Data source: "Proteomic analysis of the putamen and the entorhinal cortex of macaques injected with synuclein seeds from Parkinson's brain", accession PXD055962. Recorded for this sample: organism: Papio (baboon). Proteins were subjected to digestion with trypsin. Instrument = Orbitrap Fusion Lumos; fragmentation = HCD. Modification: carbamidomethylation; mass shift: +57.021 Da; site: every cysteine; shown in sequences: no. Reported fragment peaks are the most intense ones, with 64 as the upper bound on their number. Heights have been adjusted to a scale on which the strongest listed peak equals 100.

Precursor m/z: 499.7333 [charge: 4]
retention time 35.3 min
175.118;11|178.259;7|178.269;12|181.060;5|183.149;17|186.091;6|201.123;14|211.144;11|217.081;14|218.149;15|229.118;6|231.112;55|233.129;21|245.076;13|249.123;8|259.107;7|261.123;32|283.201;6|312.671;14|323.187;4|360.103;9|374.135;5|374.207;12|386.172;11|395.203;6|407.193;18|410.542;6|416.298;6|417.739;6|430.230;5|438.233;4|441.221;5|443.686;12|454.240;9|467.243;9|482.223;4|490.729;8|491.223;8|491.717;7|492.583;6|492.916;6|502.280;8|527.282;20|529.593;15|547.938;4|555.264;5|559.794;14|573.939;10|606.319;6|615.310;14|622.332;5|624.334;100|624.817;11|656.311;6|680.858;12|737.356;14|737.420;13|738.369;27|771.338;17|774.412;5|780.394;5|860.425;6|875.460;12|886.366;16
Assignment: EFDEDLEDKTENDKIR 0.99
Share of listed intensity explained: 23%
From protein: Neuronal-specific septin-3 (A0A2I3MWG7)
Protein positions: 172-187
Assignments: {"175.118": "y1", "249.123": "a2", "259.107": "b2-H2O", "323.187": "y5(2+)", "360.103": "int DED", "374.135": "b3-H2O", "416.298": "y3", "438.233": "y7(2+)", "454.240": "y11(3+)", "492.583": "y12(3+)", "492.916": "y12(3+) iso1", "502.280": "y8(2+)", "559.794": "y9(2+)", "573.939": "y14(3+)", "615.310": "y10-H2O(2+)", "680.858": "y11(2+)", "738.369": "y12(2+)", "774.412": "y6", "875.460": "y7"}
Further peaks fit a co-eluting peptide: YPIPPPDAK, charge 2, m/z 499.27; its peaks: y2 218.149, b2 261.123, b3 374.207, y4 430.230, y5 527.282, y6 624.334, y7 737.420, b7 780.394